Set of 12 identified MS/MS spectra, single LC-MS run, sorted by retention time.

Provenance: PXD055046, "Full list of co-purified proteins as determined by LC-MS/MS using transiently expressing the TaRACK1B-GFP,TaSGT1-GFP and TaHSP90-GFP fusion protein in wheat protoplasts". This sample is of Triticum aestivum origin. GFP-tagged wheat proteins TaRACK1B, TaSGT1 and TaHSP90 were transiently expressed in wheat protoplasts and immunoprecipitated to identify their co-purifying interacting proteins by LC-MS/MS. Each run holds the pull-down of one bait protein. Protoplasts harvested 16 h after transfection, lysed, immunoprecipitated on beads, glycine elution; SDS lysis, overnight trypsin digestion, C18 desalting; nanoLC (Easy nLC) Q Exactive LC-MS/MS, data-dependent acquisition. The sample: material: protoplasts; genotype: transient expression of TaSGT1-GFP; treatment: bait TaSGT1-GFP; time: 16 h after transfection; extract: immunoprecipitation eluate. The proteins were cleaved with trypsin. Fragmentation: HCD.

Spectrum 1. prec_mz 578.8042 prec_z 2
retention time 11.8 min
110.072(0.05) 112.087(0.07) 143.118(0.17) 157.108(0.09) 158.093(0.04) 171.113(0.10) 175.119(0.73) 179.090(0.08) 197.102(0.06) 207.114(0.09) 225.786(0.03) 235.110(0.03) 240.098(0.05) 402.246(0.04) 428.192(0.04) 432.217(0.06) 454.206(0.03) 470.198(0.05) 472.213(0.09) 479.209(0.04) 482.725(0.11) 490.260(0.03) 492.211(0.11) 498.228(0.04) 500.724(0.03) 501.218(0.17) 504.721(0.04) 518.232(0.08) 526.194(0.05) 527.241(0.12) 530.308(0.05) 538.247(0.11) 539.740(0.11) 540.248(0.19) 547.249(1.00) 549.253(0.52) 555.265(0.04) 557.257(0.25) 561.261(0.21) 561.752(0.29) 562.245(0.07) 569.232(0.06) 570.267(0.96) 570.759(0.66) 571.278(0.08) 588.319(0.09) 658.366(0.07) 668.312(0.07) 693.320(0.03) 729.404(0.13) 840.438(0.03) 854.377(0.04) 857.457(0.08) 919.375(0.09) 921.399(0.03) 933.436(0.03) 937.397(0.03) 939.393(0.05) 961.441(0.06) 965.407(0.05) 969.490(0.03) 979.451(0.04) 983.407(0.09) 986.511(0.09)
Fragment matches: 175.119 -> y1 +R; 402.246 -> y3 +QV; 530.308 -> y4 +Q; 658.366 -> y5 +Q; 729.404 -> y6 +A; 857.457 -> y7 +Q; 986.511 -> y8 +E; 171.113 -> b2 +AV; 157.108 -> y1-H2O; 158.093 -> y1-NH3; 840.438 -> y7-NH3; 969.490 -> y8-NH3; 143.118 -> a2; 112.087 -> immonium R-NH3
Ranked matches:
1. AVEQAQQQVR	0.99
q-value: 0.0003
Order taken from the database: A1-V2, Q8-V9

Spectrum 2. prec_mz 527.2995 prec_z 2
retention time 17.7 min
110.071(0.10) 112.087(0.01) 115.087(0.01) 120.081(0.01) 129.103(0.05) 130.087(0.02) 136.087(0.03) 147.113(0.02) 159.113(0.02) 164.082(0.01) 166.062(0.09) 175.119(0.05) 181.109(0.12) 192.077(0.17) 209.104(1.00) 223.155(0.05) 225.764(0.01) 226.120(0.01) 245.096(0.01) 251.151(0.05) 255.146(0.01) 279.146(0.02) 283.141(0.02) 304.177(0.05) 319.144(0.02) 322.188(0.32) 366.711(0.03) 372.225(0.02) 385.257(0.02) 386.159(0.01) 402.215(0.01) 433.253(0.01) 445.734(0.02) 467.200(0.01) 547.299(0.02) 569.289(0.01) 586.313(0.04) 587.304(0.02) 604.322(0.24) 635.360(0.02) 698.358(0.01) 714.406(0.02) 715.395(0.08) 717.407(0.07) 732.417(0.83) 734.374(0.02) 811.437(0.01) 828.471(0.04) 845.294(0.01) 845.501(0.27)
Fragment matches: 147.113 -> y1 +K; 635.360 -> y5; 732.417 -> y6 +P; 366.711 -> y6²⁺; 845.501 -> y7 +L; 209.104 -> b2 +AH; 322.188 -> b3 +L; 604.322 -> b6 +PAN; 129.103 -> y1-H2O; 130.087 -> y1-NH3; 433.253 -> y3-NH3; 547.299 -> y4-NH3; 715.395 -> y6-NH3; 828.471 -> y7-NH3; 304.177 -> b3-H2O; 586.313 -> b6-H2O; 445.734 -> b8-NH3²⁺; 181.109 -> a2; 223.155 -> internal-HL-CO; 251.151 -> internal-HL; 283.141 -> internal-PAN; 110.071 -> immonium H; 112.087 -> immonium R-NH3; 120.081 -> immonium F
Ranked matches:
1. AHLPANFRK	0.99
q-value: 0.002
Order taken from the database: A1-H2, A5-N6, F7-R8

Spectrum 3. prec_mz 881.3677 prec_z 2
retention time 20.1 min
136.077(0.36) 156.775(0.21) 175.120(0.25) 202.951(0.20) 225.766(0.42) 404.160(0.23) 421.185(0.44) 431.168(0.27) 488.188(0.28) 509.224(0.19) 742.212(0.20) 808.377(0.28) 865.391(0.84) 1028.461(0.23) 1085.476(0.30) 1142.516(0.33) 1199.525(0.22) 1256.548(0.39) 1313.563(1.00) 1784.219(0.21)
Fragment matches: 175.120 -> y1 +R; 808.377 -> y9; 865.391 -> y10 +G; 1028.461 -> y11 +Y; 1085.476 -> y12 +G; 1142.516 -> y13 +G; 1199.525 -> y14 +G; 1256.548 -> y15 +G; 1313.563 -> y16 +G; 431.168 -> b6-H2O; 488.188 -> b7-H2O; 136.077 -> immonium Y
Ranked matches:
1. GGGGGYGGGGGYGGGGGYGGQR	0.90
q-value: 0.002
Order taken from the database: G1-Y6, G14-Q21

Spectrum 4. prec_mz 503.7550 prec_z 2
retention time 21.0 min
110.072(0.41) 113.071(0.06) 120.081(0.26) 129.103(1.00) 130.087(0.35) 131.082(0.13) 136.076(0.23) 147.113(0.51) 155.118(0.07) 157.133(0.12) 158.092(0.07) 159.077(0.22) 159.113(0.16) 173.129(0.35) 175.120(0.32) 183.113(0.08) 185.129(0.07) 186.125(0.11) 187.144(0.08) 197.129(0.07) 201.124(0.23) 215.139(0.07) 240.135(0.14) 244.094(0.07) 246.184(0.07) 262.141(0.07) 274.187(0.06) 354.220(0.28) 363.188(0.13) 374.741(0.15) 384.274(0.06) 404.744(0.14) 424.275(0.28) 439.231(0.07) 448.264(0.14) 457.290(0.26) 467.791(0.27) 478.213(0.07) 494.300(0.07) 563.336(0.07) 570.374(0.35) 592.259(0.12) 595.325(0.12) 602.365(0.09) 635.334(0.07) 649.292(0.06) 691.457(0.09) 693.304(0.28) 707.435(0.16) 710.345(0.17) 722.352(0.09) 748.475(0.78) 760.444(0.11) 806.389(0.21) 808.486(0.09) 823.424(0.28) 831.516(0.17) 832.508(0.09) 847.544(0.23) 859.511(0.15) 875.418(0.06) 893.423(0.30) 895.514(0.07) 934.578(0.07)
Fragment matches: 147.113 -> y1 +K; 262.141 -> y2 +D; 363.188 -> y3 +T; 478.213 -> y4 +D; 592.259 -> y5 +N; 693.304 -> y6 +T; 806.389 -> y7 +L; 893.423 -> y8 +S; 201.124 -> b2 +LS; 129.103 -> y1-H2O; 130.087 -> y1-NH3; 875.418 -> y8-H2O; 183.113 -> b2-H2O; 173.129 -> a2
Ranked matches:
1. LSLTNDTDK	0.99
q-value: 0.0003
Order taken from the database: none

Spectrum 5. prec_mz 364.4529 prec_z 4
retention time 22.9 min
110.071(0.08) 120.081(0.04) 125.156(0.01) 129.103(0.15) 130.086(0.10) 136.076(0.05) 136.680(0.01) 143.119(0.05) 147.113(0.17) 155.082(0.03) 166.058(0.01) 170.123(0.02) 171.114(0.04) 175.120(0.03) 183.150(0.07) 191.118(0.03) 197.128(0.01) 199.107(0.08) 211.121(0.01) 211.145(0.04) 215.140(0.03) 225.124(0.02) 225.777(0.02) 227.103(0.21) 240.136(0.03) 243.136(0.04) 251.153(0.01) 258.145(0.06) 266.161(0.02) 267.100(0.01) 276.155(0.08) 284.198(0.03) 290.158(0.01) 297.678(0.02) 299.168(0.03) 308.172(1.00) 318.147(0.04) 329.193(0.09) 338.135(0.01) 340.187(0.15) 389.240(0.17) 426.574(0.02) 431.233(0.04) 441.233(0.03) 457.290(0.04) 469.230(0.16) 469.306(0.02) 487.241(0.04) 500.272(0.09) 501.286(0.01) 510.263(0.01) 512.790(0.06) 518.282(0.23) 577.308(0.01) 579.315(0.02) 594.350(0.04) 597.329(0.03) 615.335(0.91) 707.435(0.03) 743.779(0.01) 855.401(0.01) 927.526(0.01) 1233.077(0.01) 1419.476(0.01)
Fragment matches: 175.120 -> y1 +R; 329.193 -> y3 +PG; 457.290 -> y4 +K; 594.350 -> y5 +H; 297.678 -> y5²⁺; 707.435 -> y6 +I; 927.526 -> y8 +GY; 512.790 -> y9²⁺ +P; 171.114 -> b2 +IG; 284.198 -> b3 +I; 431.233 -> b4 +M(ox); 143.119 -> a2; 110.071 -> immonium H; 136.076 -> immonium Y
Ranked matches:
1. IGIM(ox)PGYIHKPGR	0.90
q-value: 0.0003
Order taken from the database: I1-G2, G6-Y7, P11-G12

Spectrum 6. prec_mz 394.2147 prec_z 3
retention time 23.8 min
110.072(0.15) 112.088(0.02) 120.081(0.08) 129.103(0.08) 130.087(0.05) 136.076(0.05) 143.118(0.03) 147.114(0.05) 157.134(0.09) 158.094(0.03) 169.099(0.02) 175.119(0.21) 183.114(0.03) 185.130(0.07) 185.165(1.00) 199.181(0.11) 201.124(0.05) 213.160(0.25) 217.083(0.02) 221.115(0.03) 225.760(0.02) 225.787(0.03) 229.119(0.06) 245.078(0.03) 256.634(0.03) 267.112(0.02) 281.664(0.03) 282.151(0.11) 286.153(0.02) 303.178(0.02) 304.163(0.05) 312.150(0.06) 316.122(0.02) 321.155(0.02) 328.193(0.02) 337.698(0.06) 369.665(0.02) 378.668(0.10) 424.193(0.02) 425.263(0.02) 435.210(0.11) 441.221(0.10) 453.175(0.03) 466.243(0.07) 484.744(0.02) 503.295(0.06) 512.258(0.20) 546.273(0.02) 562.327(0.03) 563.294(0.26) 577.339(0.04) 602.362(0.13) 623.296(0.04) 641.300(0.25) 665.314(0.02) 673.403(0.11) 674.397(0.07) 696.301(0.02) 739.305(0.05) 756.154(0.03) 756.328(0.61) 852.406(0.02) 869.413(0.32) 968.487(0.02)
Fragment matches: 175.119 -> y1 +R; 304.163 -> y2 +E; 441.221 -> y3 +H; 221.115 -> y3²⁺; 512.258 -> y4 +A; 256.634 -> y4²⁺; 641.300 -> y5 +E; 321.155 -> y5²⁺; 756.328 -> y6 +D; 378.668 -> y6²⁺; 869.413 -> y7 +L; 435.210 -> y7²⁺; 968.487 -> y8 +V; 484.744 -> y8²⁺; 213.160 -> b2 +VI; 158.094 -> y1-NH3; 286.153 -> y2-H2O; 424.193 -> y3-NH3; 623.296 -> y5-H2O; 312.150 -> y5-H2O²⁺; 739.305 -> y6-NH3; 369.665 -> y6-H2O²⁺; 185.165 -> a2; 201.124 -> internal-LD-CO; 217.083 -> internal-DE-CO; 229.119 -> internal-LD; 245.078 -> internal-DE; 267.112 -> internal-HE; 453.175 -> internal-DEAH; 110.072 -> immonium H; 112.088 -> immonium R-NH3
Ranked matches:
1. VIVLDEAHER	0.99
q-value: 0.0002
Order taken from the database: V1-I2

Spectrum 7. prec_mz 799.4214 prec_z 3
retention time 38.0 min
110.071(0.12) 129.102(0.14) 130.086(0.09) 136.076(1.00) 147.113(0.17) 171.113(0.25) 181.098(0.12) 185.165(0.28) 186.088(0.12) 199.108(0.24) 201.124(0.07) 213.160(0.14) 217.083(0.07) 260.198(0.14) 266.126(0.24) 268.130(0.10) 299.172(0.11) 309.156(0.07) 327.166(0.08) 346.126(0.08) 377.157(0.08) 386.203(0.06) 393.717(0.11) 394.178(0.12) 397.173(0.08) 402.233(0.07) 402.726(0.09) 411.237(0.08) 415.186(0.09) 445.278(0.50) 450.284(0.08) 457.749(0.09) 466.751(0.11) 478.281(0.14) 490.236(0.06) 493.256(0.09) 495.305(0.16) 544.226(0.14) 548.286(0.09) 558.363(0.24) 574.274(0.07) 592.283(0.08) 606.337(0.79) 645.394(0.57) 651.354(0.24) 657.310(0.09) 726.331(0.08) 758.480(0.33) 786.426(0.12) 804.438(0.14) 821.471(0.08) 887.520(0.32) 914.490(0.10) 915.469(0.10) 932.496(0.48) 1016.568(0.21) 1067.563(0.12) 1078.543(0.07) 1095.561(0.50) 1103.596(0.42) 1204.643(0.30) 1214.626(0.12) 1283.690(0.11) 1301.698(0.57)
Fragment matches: 147.113 -> y1 +K; 260.198 -> y2 +I; 445.278 -> y4 +GQ; 558.363 -> y5 +I; 645.394 -> y6 +S; 758.480 -> y7 +L; 887.520 -> y8 +E; 1016.568 -> y9 +E; 1103.596 -> y10 +S; 1204.643 -> y11 +T; 1301.698 -> y12 +P; 651.354 -> y12²⁺; 213.160 -> b2 +LV; 478.281 -> b4 +QH; 606.337 -> b5 +Q; 804.438 -> b7 +PT; 402.726 -> b7²⁺; 932.496 -> b8 +Q; 466.751 -> b8²⁺; 1095.561 -> b9 +Y; 548.286 -> b9²⁺; 129.102 -> y1-H2O; 130.086 -> y1-NH3; 1283.690 -> y12-H2O; 786.426 -> b7-H2O; 393.717 -> b7-H2O²⁺; 914.490 -> b8-H2O; 915.469 -> b8-NH3; 457.749 -> b8-H2O²⁺; 1078.543 -> b9-NH3; 185.165 -> a2; 450.284 -> a4; 1067.563 -> a9; 171.113 -> internal-IG; 181.098 -> internal-PT-H2O; 186.088 -> internal-GQ; 199.108 -> internal-PT; 201.124 -> internal-LS; 217.083 -> internal-SE; 266.126 -> internal-QH; 299.172 -> internal-IGQ; 309.156 -> internal-QPT-H2O; 327.166 -> internal-QPT; 346.126 -> internal-SEE; 386.203 -> internal-SIGQ; 415.186 -> internal-PTSE; 493.256 -> internal-VQHQ; 544.226 -> internal-PTSEE; 657.310 -> internal-PTSEEL; 110.071 -> immonium H; 136.076 -> immonium Y
Ranked matches:
1. LVQHQPTQYPTSEELSIGQIK	0.99
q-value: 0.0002
Order taken from the database: L1-V2, Q3-H4, P6-T7, G18-Q19

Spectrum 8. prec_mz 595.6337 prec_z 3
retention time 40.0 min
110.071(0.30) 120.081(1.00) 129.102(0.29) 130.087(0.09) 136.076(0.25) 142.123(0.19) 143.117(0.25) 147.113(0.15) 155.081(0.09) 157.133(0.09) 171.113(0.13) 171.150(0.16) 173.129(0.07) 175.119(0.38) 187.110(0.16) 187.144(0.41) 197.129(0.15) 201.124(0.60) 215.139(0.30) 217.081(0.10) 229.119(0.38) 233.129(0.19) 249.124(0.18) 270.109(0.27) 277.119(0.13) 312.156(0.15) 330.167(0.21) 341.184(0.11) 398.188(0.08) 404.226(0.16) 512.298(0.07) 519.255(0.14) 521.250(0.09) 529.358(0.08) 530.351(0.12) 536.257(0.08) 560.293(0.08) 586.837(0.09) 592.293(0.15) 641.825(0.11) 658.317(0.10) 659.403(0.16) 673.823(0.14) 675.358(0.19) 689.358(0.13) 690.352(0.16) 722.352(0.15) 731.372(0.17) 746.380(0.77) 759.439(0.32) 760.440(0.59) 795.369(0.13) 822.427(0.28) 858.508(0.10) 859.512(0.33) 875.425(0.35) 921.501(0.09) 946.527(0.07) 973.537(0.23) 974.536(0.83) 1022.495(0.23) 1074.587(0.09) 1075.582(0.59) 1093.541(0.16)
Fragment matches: 175.119 -> y1 +R; 521.250 -> y5; 795.369 -> y7 +HH; 398.188 -> y7²⁺; 592.293 -> y11²⁺; 673.823 -> y12²⁺ +Y; 722.352 -> y13²⁺ +P; 229.119 -> b2 +DL; 731.372 -> y7-CH4SO; 560.293 -> y11-CH4SO²⁺; 641.825 -> y12-CH4SO²⁺; 690.352 -> y13-CH4SO²⁺; 201.124 -> a2; 110.071 -> immonium H; 120.081 -> immonium F; 136.076 -> immonium Y
Ranked matches:
1. DLLPYGFAIHHAGM(ox)AR	0.99
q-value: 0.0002
Order taken from the database: D1-L2, G6-I9, A12-A15
Probable second peptide in the scan: ITDVTEQILR, 2+, precursor 594.33. Ions: 215.139 -> b2; 330.167 -> b3; 759.439 -> y6; 858.508 -> y7; 973.537 -> y8; 1074.587 -> y9

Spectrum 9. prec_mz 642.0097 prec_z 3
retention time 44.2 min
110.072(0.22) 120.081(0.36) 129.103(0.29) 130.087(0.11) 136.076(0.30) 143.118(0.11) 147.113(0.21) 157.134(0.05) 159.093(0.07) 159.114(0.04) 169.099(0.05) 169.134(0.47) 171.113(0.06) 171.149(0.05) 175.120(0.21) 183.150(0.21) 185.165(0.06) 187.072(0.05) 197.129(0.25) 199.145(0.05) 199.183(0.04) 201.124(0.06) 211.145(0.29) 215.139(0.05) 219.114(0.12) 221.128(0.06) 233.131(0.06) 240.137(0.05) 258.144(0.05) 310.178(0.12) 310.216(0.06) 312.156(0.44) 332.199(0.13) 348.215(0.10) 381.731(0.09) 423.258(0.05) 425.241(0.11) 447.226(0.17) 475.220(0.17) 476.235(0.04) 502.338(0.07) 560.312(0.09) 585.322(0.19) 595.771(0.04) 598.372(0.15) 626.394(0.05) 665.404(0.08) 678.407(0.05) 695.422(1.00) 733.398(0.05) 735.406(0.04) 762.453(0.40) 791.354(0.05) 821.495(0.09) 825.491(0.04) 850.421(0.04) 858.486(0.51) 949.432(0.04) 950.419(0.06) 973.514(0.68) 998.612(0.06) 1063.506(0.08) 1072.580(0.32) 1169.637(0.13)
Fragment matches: 175.120 -> y1 +R; 502.338 -> y4 +TII; 665.404 -> y5 +Y; 762.453 -> y6 +P; 381.731 -> y6²⁺; 733.398 -> b6; 1063.506 -> b10; 312.156 -> b3-NH3; 136.076 -> immonium Y
Ranked matches:
1. KAEQYLADSGVPYTIIR	0.90
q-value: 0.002
Order taken from the database: K1-L6, A7-G10, T14-I16

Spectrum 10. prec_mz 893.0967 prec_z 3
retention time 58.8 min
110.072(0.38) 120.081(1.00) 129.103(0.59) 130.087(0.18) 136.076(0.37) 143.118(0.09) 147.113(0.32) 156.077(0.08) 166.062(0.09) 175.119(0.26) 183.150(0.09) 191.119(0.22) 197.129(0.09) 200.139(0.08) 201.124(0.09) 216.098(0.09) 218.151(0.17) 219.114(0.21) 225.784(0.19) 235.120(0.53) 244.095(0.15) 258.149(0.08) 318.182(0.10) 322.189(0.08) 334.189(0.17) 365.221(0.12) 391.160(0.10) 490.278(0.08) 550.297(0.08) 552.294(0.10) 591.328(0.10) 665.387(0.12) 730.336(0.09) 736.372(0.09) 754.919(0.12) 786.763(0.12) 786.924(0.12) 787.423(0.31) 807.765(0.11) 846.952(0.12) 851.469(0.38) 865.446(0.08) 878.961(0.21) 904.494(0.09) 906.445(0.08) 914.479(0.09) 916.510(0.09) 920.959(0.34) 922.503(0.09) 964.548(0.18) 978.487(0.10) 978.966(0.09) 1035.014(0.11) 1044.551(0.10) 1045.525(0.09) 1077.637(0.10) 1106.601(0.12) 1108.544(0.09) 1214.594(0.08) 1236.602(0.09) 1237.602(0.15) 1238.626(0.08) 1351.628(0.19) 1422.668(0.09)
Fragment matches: 175.119 -> y1 +R; 322.189 -> y2 +F; 550.297 -> y4 +VE; 736.372 -> y6 +GE; 1351.628 -> y11; 1422.668 -> y12 +A; 920.959 -> y16²⁺; 1035.014 -> y18²⁺ +LD; 1108.544 -> y19²⁺ +F; 219.114 -> b2 +AF; 1237.602 -> b11-H2O; 191.119 -> a2; 391.160 -> internal-FNE; 490.278 -> internal-PLAHA; 110.072 -> immonium H; 120.081 -> immonium F
Ranked matches:
1. AFNEFLDPLAHAHFTTEGEVEFR	0.90
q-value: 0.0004
Order taken from the database: A1-F2, N3-E4, L6-D7, P8-H11, H13-E17, G18-E19, V20-E21

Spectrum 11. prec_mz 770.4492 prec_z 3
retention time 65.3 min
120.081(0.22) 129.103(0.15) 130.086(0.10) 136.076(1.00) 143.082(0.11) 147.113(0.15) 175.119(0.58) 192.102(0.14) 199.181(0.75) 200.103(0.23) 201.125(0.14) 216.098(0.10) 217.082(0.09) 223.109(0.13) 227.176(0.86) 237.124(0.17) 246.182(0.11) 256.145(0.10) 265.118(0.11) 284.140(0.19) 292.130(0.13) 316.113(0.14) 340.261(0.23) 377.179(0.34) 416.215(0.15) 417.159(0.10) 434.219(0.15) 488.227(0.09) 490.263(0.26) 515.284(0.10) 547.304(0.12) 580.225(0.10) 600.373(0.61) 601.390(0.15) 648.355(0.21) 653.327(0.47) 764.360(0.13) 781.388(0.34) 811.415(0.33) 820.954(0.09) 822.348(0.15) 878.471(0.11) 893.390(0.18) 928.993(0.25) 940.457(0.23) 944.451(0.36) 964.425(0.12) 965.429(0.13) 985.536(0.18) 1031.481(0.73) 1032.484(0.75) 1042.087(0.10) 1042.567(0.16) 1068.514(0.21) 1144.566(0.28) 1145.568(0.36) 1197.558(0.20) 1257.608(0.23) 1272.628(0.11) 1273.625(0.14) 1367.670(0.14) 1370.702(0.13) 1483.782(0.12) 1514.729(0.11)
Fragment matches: 147.113 -> y1 +K; 246.182 -> y2 +V; 600.373 -> y6; 820.954 -> y16²⁺; 878.471 -> y17²⁺ +D; 928.993 -> y18²⁺ +T; 227.176 -> b2 +LL; 340.261 -> b3 +L; 129.103 -> y1-H2O; 130.086 -> y1-NH3; 199.181 -> a2
Ranked matches:
1. LLLLTDVSGILADRNDPGSLVK	0.90
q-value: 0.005
Order taken from the database: V7-D16, P17-L20
Probable second peptide in the scan: YTDEALEAAAQLSYQYISDR, 3+, precursor 769.70. Ions: 175.119 -> y1; 265.118 -> b2; 377.179 -> y3; 490.263 -> y4; 580.225 -> b5; 653.327 -> y5; 781.388 -> y6; 893.390 -> b8; 944.451 -> y7; 964.425 -> b9; 1031.481 -> y8; 1144.566 -> y9; 1272.628 -> y10

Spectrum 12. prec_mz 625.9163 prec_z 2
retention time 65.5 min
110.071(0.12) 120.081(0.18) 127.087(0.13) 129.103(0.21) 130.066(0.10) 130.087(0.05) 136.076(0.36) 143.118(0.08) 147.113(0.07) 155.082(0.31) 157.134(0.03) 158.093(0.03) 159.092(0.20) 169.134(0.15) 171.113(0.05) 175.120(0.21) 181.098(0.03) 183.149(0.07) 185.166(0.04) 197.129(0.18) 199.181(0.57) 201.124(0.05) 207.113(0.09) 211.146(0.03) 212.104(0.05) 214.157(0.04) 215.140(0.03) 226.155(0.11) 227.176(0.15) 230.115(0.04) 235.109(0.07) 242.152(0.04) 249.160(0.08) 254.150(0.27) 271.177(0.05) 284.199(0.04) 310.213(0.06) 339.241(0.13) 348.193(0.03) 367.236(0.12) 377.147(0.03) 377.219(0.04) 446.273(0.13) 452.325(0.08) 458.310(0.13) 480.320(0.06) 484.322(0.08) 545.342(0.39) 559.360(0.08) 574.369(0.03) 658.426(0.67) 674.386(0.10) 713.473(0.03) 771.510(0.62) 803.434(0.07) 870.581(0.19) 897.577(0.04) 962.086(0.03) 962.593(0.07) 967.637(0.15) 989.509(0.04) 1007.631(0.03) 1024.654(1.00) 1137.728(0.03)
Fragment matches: 175.120 -> y1 +R; 458.310 -> y4 +GIL; 545.342 -> y5 +S; 658.426 -> y6 +L; 771.510 -> y7 +I; 870.581 -> y8 +V; 967.637 -> y9 +P; 484.322 -> y9²⁺; 1024.654 -> y10 +G; 1137.728 -> y11 +I; 227.176 -> b2 +LI; 284.199 -> b3 +G; 480.320 -> b5 +PV; 158.093 -> y1-NH3; 271.177 -> y2-NH3; 1007.631 -> y10-NH3; 199.181 -> a2; 452.325 -> a5; 127.087 -> internal-GP-CO; 143.118 -> internal-IG-CO; 155.082 -> internal-GP; 169.134 -> internal-PV-CO; 171.113 -> internal-IG; 197.129 -> internal-PV; 201.124 -> internal-LS; 254.150 -> internal-GPV; 310.213 -> internal-PVI; 367.236 -> internal-IGPV
Ranked matches:
1. LIGPVILSGILR	0.99
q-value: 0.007
Order taken from the database: G9-L11